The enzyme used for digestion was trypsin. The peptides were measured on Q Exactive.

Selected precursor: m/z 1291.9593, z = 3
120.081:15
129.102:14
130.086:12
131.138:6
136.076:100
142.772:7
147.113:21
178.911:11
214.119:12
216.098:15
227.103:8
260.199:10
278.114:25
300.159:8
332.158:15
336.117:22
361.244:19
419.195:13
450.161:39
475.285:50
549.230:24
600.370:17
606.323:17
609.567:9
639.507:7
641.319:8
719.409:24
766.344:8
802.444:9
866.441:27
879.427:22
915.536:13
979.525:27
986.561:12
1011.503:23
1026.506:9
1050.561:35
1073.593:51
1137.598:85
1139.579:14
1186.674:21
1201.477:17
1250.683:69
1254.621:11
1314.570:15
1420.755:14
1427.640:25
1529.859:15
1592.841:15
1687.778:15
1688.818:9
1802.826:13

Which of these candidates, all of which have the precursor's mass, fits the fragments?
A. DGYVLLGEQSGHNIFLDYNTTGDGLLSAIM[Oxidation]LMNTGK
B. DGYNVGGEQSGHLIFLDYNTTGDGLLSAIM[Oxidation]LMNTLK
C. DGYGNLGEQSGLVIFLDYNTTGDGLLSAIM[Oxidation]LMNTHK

B, peptide DGYNVGGEQSGHLIFLDYNTTGDGLLSAIM[Oxidation]LMNTLK. Tally of matched b and y ions: 3 for A, 20 for B and 2 for C.

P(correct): 99%
What each peak is:
147.113 y1 +K
260.199 y2 +L
361.244 y3 +T
475.285 y4 +N
606.323 y5 +M
719.409 y6 +L
866.441 y7 +M[Oxidation]
979.525 y8 +I
1050.561 y9 +A
1137.598 y10 +S
1250.683 y11 +L
1592.841 y15
336.117 b3 +DGY
450.161 b4 +N
549.230 b5 +V
1201.477 b12
1314.570 b13 +L
1427.640 b14 +I
1687.778 b16 +FL
1802.826 b17 +D
129.102 y1-H2O
130.086 y1-NH3
802.444 y7-CH4SO
986.561 y9-CH4SO
1073.593 y10-CH4SO
1186.674 y11-CH4SO
214.119 int. NV
216.098 int. QS
278.114 int. YN
419.195 int. SAIM[Oxidation]
120.081 immonium F
136.076 immonium Y